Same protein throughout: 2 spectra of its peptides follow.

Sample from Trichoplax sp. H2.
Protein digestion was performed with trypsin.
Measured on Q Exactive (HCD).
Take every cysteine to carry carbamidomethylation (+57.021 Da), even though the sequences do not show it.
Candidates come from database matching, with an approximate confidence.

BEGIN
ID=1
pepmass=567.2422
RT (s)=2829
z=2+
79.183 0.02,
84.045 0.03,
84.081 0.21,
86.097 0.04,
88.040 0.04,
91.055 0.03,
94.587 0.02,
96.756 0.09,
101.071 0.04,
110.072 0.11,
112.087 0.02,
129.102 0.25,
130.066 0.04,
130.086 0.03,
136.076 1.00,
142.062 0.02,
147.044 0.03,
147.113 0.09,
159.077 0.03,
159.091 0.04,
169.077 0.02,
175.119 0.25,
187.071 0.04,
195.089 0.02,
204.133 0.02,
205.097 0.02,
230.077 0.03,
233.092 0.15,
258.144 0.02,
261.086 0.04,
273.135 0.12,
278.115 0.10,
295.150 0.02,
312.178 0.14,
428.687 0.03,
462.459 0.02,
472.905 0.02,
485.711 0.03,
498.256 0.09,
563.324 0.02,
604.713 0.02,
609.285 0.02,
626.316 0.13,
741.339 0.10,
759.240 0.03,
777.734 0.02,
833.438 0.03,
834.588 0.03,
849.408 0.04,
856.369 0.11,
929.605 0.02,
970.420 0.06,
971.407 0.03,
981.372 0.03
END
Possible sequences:
1) YNDDQWHR (prob. 99%)
Ion assignments:
ion	m/z
immonium Q-NH3	84.045
immonium D	88.040
immonium Q	101.071
immonium H	110.072
immonium R-NH3	112.087
immonium Y	136.076
immonium W	159.091
y1	175.119
int(ND)	230.077
b2-NH3	261.086
b2	278.115
y2-NH3	295.150
y2	312.178
y6^2+	428.687
y7^2+	485.711
y3	498.256
y4-NH3	609.285
y4	626.316
y5	741.339
y6	856.369
y7	970.420

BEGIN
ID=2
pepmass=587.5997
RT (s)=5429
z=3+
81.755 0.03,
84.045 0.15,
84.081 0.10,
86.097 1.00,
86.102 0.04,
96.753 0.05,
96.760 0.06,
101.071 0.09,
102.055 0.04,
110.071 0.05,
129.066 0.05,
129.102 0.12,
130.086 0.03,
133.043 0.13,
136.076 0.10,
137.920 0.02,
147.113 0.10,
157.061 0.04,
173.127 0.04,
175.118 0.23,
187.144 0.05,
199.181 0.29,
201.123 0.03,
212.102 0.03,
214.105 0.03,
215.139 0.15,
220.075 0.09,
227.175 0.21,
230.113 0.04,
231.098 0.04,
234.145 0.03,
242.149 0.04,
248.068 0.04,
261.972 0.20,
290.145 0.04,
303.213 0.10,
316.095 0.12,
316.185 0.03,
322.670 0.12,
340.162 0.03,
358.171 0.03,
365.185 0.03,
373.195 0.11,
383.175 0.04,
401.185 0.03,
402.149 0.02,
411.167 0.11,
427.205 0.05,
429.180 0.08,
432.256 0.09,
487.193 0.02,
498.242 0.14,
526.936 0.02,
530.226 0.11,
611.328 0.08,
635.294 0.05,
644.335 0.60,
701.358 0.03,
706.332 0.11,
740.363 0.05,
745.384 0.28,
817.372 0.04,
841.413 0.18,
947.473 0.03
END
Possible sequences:
1) CSDTQQTVTEIAHDR (prob. 99%)
Ion assignments:
ion	m/z
immonium E-H2O	84.045
immonium L/I	86.097
immonium Q	101.071
immonium E	102.055
immonium H	110.071
a1	133.043
y1	175.118
y3^2+	214.105
a2	220.075
b2	248.068
y2	290.145
int(TQQ-H2O)	340.162
int(TQQ)	358.171
y3	427.205
y4	498.242
y5	611.328
y6	740.363
y7	841.413

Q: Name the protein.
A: Uncharacterized protein (TRIADDRAFT_60571, B3S8K5, Trichoplax adhaerens).

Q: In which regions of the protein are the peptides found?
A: CSDTQQTVTEIAHDR (388-402), YNDDQWHR (652-659).

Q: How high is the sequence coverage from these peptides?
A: The coverage comes to 23 of 1055 residues, or 2%.